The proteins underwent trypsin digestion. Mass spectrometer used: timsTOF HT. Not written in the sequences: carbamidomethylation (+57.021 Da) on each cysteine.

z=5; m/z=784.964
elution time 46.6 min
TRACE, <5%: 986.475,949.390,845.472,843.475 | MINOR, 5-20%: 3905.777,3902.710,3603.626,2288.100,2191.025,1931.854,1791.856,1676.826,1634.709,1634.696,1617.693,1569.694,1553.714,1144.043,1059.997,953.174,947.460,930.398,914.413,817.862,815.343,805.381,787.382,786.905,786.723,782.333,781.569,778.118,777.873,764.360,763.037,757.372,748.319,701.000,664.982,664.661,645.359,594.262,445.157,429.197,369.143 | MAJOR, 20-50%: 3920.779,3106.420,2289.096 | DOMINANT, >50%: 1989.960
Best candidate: LGEEEQEPEHQEGAAPAEPTDSEHLTEHPTLEGAQK
Chance of being right: 90%
PTMs: none
Intensity explained: 59%
Cleavages seen: 9 of 35
Observed mass: 3919.784 Da
Specificity: one end was not made by the enzyme
Residues whose order the peaks leave open: L1-E4, E5-E7, P8-A14, P16-A17, P19-T20, S22-T30, L31-K36
What each peak is: 645.36: y6; 1676.83: y15; 1791.86: y16; 1989.96: y18; 1060.00: y19++; 1144.04: y21++; 763.04: y21+++; 786.72: y22+++; 3106.42: y29; 1553.71: y29++; 429.20: b4; 815.34: b7; 782.33: b14++; 1634.70: b15; 817.86: b15++; 1931.85: b18; 986.48: y18-H2O++; 3603.63: y33-H2O; 1617.69: b15-NH3; 781.57: parent-NH3^5; 3920.78: parent; 445.16: GEEE internal